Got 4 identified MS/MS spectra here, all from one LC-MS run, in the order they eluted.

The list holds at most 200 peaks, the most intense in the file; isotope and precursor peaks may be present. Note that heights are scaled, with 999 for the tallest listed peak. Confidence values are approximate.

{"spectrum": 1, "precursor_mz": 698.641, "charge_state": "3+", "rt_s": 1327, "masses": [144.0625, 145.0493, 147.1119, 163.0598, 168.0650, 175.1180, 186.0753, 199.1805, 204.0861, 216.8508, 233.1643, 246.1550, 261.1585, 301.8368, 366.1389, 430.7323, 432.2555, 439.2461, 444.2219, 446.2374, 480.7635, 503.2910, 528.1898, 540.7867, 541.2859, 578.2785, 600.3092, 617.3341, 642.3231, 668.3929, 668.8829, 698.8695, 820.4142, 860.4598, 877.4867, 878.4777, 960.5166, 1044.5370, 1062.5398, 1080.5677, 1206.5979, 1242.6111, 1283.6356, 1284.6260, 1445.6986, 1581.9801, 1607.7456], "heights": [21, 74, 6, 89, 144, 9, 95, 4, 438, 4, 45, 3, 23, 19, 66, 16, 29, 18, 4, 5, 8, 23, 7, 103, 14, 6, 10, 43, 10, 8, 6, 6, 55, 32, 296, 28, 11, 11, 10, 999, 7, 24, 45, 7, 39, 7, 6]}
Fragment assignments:
m/z 432.2555: y4
m/z 503.2910: y5
m/z 617.3341: y6
m/z 261.1585: b2
m/z 233.1643: a2
m/z 168.0650: ox HexNAc-2H2O
m/z 186.0753: ox HexNAc-H2O
m/z 204.0861: ox HexNAc
m/z 366.1389: ox HexHexNAc
m/z 439.2461: Y0 2+
m/z 540.7867: Y1 2+
m/z 642.3231: Y2 2+
m/z 877.4867: Y0
m/z 1080.5677: Y1
m/z 1283.6356: Y2
m/z 1445.6986: Y3
m/z 541.2859: Y1 2+ isotope
Putative IDs:
1) FLN[Glycan:HexNAc2Hex5]ASVAR, good, 90%
Intensity explained: 83% | Residues the ladder does not order: F1-L2, S5-R8

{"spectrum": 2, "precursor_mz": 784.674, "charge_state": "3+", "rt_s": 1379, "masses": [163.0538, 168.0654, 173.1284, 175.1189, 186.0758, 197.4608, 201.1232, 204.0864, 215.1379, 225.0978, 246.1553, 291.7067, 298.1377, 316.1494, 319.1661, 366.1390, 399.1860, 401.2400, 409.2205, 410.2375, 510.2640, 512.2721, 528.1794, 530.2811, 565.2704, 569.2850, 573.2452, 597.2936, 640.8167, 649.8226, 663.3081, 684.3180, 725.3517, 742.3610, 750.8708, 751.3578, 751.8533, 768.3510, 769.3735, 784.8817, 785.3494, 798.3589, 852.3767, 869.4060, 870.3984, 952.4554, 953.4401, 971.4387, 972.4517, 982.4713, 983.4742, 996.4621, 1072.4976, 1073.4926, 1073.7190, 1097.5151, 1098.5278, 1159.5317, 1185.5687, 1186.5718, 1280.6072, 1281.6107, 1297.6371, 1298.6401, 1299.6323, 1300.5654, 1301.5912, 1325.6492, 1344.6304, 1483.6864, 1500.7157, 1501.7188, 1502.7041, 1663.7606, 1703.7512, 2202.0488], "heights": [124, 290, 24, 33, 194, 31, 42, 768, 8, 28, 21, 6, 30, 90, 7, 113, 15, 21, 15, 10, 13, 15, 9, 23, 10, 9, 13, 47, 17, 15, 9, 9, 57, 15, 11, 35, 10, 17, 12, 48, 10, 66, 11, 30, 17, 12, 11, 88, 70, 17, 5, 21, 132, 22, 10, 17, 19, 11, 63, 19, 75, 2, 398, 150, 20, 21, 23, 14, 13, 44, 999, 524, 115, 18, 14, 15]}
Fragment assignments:
m/z 175.1189: y1
m/z 246.1553: y2
m/z 409.2205: y3
m/z 510.2640: y4
m/z 597.2936: y5
m/z 768.3510: y7
m/z 869.4060: y8
m/z 1097.5151: y10
m/z 201.1232: b2
m/z 316.1494: b3
m/z 530.2811: b5
m/z 852.3767: y8-NH3
m/z 298.1377: b3-H2O
m/z 512.2721: b5-H2O
m/z 173.1284: a2
m/z 168.0654: ox HexNAc-2H2O
m/z 186.0758: ox HexNAc-H2O
m/z 204.0864: ox HexNAc
m/z 366.1390: ox HexHexNAc
m/z 750.8708: Y1 2+
m/z 1297.6371: Y0
m/z 1500.7157: Y1
m/z 215.1379: int LT
m/z 1098.5278: y10 isotope
m/z 1298.6401: Y0 isotope
m/z 1299.6323: Y0 2nd isotope
m/z 1501.7188: Y1 isotope
Putative IDs:
1) LSDLTGN[Glycan:HexNAc2Hex4]STYAR, good, 90%
Intensity explained: 73% | Residues the ladder does not order: L1-S2, G6-N7

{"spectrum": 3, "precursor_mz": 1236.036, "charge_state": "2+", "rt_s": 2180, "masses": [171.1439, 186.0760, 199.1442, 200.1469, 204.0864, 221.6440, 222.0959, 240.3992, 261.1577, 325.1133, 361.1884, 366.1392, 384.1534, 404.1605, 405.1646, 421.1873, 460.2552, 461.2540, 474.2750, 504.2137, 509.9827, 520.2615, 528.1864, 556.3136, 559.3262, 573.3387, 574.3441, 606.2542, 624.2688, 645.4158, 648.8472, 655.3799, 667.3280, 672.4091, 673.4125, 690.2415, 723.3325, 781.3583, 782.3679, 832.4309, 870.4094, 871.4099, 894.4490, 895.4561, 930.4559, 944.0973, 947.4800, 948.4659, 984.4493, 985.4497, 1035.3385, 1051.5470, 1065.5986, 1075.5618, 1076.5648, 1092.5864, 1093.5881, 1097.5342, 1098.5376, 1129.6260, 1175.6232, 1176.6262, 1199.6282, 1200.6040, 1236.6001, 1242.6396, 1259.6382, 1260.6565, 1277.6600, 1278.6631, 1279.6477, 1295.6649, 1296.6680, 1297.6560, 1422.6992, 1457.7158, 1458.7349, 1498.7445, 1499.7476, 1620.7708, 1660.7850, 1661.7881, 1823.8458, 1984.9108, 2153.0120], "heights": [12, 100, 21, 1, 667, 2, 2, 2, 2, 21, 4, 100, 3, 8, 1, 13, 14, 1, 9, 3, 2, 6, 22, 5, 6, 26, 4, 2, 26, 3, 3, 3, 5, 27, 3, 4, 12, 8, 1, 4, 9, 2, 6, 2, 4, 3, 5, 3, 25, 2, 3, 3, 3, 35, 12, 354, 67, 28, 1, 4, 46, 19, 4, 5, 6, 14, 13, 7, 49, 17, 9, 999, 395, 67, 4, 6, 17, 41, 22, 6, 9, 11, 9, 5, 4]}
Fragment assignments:
m/z 421.1873: y3
m/z 199.1442: b2
m/z 573.3387: b5
m/z 672.4091: b6
m/z 186.0760: ox HexNAc-H2O
m/z 204.0864: ox HexNAc
m/z 366.1392: ox HexHexNAc
m/z 528.1864: ox Hex2HexNAc
m/z 1092.5864: Y0
m/z 1295.6649: Y1
m/z 1498.7445: Y2
m/z 361.1884: int NFV
m/z 200.1469: b2 isotope
m/z 574.3441: b5 isotope
m/z 673.4125: b6 isotope
m/z 1093.5881: Y0 isotope
m/z 1296.6680: Y1 isotope
m/z 1499.7476: Y2 isotope
Putative IDs:
1) VVINFVC[Carbamidomethyl]N[Glycan:HexNAc2Hex6]K, good, 90%
Intensity explained: 82% | Residues the ladder does not order: I3-F5, C7-K9

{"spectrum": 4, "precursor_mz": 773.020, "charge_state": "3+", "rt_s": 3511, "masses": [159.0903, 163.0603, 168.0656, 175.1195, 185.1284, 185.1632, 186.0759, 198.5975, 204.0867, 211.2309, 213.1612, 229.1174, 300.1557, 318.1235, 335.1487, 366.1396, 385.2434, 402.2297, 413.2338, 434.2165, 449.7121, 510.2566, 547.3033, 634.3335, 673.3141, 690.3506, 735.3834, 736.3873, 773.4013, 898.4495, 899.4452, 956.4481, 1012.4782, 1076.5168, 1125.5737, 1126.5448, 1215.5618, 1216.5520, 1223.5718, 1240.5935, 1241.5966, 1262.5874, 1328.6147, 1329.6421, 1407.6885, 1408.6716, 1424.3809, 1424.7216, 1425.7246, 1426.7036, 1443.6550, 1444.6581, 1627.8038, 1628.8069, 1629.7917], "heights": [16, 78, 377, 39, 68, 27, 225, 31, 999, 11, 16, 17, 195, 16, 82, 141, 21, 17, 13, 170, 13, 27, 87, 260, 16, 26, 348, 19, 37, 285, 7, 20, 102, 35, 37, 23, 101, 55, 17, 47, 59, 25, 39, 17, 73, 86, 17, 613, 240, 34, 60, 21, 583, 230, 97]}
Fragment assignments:
m/z 175.1195: y1
m/z 335.1487: y2
m/z 434.2165: y3
m/z 547.3033: y4
m/z 634.3335: y5
m/z 735.3834: y6
m/z 898.4495: y7
m/z 1012.4782: y8
m/z 1125.5737: y9
m/z 1240.5935: y10
m/z 185.1284: b2
m/z 300.1557: b3
m/z 413.2338: b4
m/z 690.3506: b6
m/z 318.1235: y2-NH3
m/z 1223.5718: y10-NH3
m/z 510.2566: b5-NH3
m/z 673.3141: b6-NH3
m/z 385.2434: a4
m/z 168.0656: ox HexNAc-2H2O
m/z 186.0759: ox HexNAc-H2O
m/z 204.0867: ox HexNAc
m/z 366.1396: ox HexHexNAc
m/z 1424.7216: Y0
m/z 1627.8038: Y1
m/z 185.1632: int IV-CO
m/z 213.1612: int IV
m/z 229.1174: int ID
m/z 736.3873: y6 isotope
m/z 899.4452: y7 isotope
m/z 1241.5966: y10 isotope
m/z 1425.7246: Y0 isotope
m/z 1628.8069: Y1 isotope
Putative IDs:
1) AIDLN[Glycan:HexNAc2Hex3]YTSIVC[Carbamidomethyl]R, good, 90%
Intensity explained: 86% | Residues the ladder does not order: A1-I2

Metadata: The sample comes from Sordaria macrospora. Protein digestion was performed with trypsin.